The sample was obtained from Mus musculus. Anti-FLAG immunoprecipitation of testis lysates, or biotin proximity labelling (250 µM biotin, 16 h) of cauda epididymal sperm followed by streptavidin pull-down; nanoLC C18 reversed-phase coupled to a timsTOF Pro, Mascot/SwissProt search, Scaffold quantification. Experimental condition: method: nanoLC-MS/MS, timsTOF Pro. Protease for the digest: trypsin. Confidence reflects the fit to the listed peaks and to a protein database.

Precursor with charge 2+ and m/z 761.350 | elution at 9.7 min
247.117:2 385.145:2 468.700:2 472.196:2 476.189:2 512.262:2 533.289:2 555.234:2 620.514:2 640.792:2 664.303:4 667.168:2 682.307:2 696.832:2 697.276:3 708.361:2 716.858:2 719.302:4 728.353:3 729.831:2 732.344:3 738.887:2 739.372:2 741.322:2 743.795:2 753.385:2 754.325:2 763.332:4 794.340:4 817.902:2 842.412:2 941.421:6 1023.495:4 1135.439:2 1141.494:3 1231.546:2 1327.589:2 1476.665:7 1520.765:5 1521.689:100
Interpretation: (+57.02)-HPDSSVNFAEFSK, less likely / H(+57.02)PDSSVNFAEFSK, less likely
The peaks do not settle the modification site.
Annotation, taking the likeliest candidate: 1521.689 p; 941.421 b8; 794.340 b7; 664.303 y12²⁺; 1141.494 b10; 728.353 y6; 842.412 y7; 476.189 b4-H2O